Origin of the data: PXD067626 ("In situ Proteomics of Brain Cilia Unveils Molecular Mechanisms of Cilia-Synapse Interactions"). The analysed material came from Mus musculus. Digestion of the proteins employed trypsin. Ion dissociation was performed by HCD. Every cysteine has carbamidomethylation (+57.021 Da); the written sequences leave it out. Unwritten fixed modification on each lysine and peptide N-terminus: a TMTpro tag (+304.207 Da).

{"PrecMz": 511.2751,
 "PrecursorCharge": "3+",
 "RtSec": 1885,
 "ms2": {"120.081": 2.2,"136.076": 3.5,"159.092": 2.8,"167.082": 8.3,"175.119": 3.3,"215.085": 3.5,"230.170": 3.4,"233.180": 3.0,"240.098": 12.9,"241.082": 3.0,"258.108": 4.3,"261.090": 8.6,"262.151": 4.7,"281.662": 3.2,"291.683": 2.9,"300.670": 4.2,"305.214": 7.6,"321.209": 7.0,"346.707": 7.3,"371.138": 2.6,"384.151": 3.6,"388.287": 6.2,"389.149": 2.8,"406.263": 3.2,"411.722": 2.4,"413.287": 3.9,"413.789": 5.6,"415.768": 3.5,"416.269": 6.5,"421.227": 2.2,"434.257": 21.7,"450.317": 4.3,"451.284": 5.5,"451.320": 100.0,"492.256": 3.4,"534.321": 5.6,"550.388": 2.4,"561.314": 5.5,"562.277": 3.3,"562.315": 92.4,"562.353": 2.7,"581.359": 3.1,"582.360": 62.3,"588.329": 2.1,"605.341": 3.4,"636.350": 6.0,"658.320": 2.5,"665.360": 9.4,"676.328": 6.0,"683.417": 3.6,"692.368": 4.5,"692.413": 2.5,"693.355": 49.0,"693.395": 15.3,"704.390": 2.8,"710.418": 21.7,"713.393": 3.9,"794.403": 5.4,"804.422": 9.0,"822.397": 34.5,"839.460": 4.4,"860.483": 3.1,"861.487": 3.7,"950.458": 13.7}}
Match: EQMEQMK [very high]
Mods: only the fixed ones
Calculated monoisotopic mass: 1530.8031 Da
Cleavages seen: 6 of 6
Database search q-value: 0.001
Protein match: Protein FAM50A (Fam50a, Q9WV03)
Location: 26-32
Protein's organism: Mus musculus
Peak labels:
- 451.32: y1
- 582.36: y2
- 291.68: y2++
- 710.42: y3
- 839.46: y4
- 434.26: b1
- 562.32: b2
- 693.36: b3
- 822.40: b4
- 950.46: b5
- 692.41: y3-H2O
- 693.40: y3-NH3
- 411.72: y4-NH3++
- 676.33: b3-NH3
- 406.26: a1
- 534.32: a2
- 665.36: a3
- 794.40: a4
- 240.10: internal EQ-H2O
- 258.11: internal EQ
- 261.09: internal ME
- 371.14: internal QME-H2O
- 389.15: internal QME
- 305.21: whole tag